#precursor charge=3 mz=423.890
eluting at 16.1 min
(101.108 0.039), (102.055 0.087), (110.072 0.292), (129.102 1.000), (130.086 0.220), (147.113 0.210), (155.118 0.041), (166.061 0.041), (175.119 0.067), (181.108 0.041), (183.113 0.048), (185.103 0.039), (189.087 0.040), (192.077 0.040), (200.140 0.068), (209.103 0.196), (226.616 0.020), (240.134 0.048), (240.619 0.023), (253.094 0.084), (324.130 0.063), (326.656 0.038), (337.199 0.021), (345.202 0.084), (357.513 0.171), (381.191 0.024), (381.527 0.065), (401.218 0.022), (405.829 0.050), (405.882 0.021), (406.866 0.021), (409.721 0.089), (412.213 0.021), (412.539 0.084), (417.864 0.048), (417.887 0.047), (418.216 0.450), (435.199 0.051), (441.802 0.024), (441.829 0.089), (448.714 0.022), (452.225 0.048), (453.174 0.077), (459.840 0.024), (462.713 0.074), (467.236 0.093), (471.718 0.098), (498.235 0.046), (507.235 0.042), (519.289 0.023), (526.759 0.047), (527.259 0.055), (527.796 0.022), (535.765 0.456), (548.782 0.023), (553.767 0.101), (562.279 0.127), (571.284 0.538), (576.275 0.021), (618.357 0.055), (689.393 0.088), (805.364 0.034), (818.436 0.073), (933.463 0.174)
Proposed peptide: KAHDEAVRSEK
Est. probability: 99%
Modifications: none
Elemental formula: C52H88N18O19
Calculated monoisotopic mass: 1268.6473 Da
Backbone bonds with an ion: 8 of 10
Protein match: Pescadillo homolog (PES1, O00541)
Position in protein: 570-580
Organism: Homo sapiens
Neutral mass: 1268.648 Da
Order taken from the database: R8-E10
Peak assignments:
m/z 101.108: a1
m/z 102.055: immonium E
m/z 110.072: immonium H
m/z 129.102: y1-H2O
m/z 130.086: y1-NH3
m/z 147.113: y1
m/z 181.108: internal AH-CO
m/z 183.113: b2-NH3
m/z 200.140: b2
m/z 209.103: internal AH
m/z 226.616: b4²⁺
m/z 253.094: internal HD
m/z 324.130: internal AHD
m/z 326.656: b6²⁺
m/z 337.199: b3
m/z 345.202: y6²⁺
m/z 357.513: y9³⁺
m/z 381.191: y10³⁺
m/z 409.721: y7²⁺
m/z 417.887: parent-H2O³⁺
m/z 418.216: parent-NH3³⁺
m/z 435.199: b4-NH3
m/z 452.225: b4
m/z 453.174: internal AHDE
m/z 467.236: y8²⁺
m/z 519.289: y4
m/z 526.759: y9-H2O²⁺
m/z 527.259: y9-H2O²⁺ M+1
m/z 535.765: y9²⁺
m/z 553.767: b10-NH3²⁺
m/z 562.279: b10²⁺
m/z 571.284: y10²⁺
m/z 618.357: y5
m/z 689.393: y6
m/z 818.436: y7
m/z 933.463: y8

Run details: The sample was sourced from Homo sapiens. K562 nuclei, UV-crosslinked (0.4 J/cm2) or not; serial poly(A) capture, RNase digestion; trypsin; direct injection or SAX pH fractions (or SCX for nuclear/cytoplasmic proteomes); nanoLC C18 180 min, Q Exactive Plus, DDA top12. The sample: strain: K562; material: nuclear fraction; extract: total protein; method: nanoLC-MS/MS Q Exactive Plus, data-dependent. The proteins underwent trypsin digestion. Frag. method: HCD.